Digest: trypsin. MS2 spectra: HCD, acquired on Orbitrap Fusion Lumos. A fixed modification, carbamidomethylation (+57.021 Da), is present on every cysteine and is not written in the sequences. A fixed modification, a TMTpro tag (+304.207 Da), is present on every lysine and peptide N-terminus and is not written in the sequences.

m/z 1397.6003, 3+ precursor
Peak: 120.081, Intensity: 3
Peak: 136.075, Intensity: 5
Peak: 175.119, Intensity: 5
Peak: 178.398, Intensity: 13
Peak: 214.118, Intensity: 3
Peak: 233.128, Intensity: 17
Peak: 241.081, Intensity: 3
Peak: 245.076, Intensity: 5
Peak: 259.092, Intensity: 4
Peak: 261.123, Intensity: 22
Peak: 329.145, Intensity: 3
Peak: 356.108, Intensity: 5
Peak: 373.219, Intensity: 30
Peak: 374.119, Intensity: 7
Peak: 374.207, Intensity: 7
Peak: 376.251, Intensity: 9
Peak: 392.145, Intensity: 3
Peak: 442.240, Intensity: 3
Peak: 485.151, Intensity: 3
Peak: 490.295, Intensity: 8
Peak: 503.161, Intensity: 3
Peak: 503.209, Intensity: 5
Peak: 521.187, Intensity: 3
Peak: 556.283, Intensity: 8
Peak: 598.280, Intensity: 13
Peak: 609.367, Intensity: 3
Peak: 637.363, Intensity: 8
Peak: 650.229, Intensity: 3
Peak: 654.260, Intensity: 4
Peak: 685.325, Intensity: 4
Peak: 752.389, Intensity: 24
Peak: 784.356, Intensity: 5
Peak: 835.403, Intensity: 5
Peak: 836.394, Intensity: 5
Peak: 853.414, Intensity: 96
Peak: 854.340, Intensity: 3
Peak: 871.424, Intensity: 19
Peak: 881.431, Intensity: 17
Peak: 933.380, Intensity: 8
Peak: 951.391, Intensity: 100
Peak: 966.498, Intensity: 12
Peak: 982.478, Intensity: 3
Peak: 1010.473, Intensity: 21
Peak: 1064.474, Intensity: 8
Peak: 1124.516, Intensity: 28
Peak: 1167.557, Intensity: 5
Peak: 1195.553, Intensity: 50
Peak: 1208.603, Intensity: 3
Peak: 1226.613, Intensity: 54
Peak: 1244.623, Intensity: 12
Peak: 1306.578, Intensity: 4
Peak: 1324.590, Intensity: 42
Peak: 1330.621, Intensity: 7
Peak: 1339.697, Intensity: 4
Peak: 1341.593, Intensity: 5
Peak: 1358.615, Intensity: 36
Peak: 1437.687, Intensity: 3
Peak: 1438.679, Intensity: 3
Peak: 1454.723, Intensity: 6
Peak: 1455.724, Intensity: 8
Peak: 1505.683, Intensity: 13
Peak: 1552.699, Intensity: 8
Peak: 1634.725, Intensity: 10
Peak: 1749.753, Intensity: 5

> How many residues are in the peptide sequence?
33 amino acid residues.

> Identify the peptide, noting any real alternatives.
ANFDEENAYFEDEEEDSSNVDLPYIPAENS[Phospho]PTR (confidence 99%)

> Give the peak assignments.
120.081 = immonium F; 136.075 = immonium Y; 175.119 = y1; 214.118 = int(NV); 233.128 = int(PY-CO); 241.081 = int(EE-H2O); 245.076 = int(DE); 259.092 = int(EE); 261.123 = int(PY); 329.145 = int(NVD); 356.108 = int(DEE-H2O); 373.219 = y3; 374.119 = int(DEE); 374.207 = int(LPY); 376.251 = b1; 392.145 = int(FDE); 442.240 = y4-H3PO4; 490.295 = b2; 503.161 = int(EDEE); 521.187 = int(FDEE); 556.283 = y5-H3PO4; 609.367 = a3; 637.363 = b3; 654.260 = y5; 685.325 = y6-H3PO4; 752.389 = b4; 853.414 = y8-H3PO4; 854.340 = y7; 881.431 = b5; 933.380 = y8-H2O; 951.391 = y8; 966.498 = y9-H3PO4; 982.478 = a6; 1010.473 = b6; 1064.474 = y9; 1124.516 = b7; 1167.557 = a8; 1195.553 = b8; 1226.613 = y11-H3PO4; 1306.578 = y11-H2O; 1324.590 = y11; 1330.621 = a9; 1339.697 = y12-H3PO4; 1341.593 = b9-NH3; 1358.615 = b9; 1437.687 = y12; 1438.679 = y12 isotope; 1454.723 = y13-H3PO4; 1455.724 = y13-H3PO4 isotope; 1505.683 = b10; 1552.699 = y13; 1634.725 = b11; 1749.753 = b12

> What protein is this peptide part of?
ATP-dependent RNA helicase DDX42 (DDX42, Q86XP3), residues 67 to 99.

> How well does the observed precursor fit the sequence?
The calculated value is m/z 1397.5993, and the resulting error is +0.7 ppm.

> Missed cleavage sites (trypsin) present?
Zero missed sites.